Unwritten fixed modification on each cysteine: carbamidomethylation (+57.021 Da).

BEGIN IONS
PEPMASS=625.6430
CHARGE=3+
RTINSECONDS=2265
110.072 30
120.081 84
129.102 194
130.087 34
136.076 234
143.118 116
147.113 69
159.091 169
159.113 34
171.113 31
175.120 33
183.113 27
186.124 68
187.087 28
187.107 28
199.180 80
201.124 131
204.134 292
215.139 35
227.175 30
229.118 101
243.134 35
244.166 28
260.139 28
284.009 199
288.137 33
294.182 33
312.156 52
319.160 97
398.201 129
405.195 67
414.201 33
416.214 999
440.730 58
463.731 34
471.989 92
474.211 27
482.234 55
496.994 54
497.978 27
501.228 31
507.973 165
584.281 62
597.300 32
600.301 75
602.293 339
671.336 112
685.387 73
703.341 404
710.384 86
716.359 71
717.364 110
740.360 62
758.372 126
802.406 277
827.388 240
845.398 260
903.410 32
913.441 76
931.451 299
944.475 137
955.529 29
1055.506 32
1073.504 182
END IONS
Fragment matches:
129.10 y1-H2O
130.09 y1-NH3
143.12 a2
147.11 y1
159.09 imm W
171.11 b2
183.11 internal-VT-H2O
186.12 y2-H2O
187.11 y2-NH3
201.12 internal-VT
204.13 y2
229.12 internal-VE
260.14 internal-TW-CO
288.14 internal-TW
319.16 y3
398.20 y4-H2O
414.20 b9-H2O++
416.21 y4
463.73 b10-H2O++
584.28 y5-H2O
600.30 b6
602.29 y5
671.34 b7
703.34 y6
740.36 b8-H2O
758.37 b8
802.41 y7
827.39 b9-H2O
845.40 b9
913.44 y8-H2O
931.45 y8
944.48 b10
1055.51 b11-H2O
1073.50 b11
Proposed sequence: GLGKDEASSVEVTWPDGK (confidence 99%)
Theoretical neutral mass: 1873.9058 Da | Observed mass: 1873.907 Da | Stretches of unproven order: G1-L2, G3-E6

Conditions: This sample is of Homo sapiens origin. Spectra were acquired by HCD fragmentation.